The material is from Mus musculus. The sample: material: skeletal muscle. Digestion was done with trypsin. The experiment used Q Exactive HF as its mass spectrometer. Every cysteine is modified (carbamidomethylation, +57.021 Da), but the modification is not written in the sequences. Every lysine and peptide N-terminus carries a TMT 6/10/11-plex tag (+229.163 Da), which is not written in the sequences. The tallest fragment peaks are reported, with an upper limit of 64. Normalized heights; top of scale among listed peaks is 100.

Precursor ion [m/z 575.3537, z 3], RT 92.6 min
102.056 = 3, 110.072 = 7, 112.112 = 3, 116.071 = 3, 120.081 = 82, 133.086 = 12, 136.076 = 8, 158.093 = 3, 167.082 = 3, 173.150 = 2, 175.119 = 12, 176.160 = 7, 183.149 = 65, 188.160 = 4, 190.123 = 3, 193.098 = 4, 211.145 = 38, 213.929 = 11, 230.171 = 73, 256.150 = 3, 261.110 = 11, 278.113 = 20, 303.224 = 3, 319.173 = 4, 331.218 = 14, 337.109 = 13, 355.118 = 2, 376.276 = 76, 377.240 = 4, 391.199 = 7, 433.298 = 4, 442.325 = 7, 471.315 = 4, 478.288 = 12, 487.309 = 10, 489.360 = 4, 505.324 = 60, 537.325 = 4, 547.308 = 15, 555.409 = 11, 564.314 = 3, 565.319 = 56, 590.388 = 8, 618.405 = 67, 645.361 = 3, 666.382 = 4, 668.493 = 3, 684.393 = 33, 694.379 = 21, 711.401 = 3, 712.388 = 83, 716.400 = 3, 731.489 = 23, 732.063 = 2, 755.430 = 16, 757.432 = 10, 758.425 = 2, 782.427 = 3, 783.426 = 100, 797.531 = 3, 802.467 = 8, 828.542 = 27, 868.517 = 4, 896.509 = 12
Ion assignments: y1 +K = 376.276, y2 +E = 505.324, y3 +I = 618.405, y4 +L = 731.489, y5 +P = 828.542, y6^2 +I = 471.315, b1 +T = 331.218, b2 +F = 478.288, b3 +S = 565.319, b4 +F = 712.388, b5 +A = 783.426, b6 +I = 896.509, y2-H2O = 487.309, b3-H2O = 547.308, b4-H2O = 694.379, a1 = 303.224, a3 = 537.325, a4 = 684.393, a5 = 755.430, a6 = 868.517, IP-CO internal = 183.149, IP internal = 211.145, imm E = 102.056, imm F = 120.081, cleaved tag = 230.171
Suggested sequence: TFSFAIPLIEK
Probability correct: 99%
Not ruled out: -
Modified residues: only the fixed ones
Elemental formula: C78[13C]8H136N14[15N]2O20
Intensity explained: 80%
Bond coverage: 10 of 10
Protein's organism: Mus musculus
Order taken from the database: none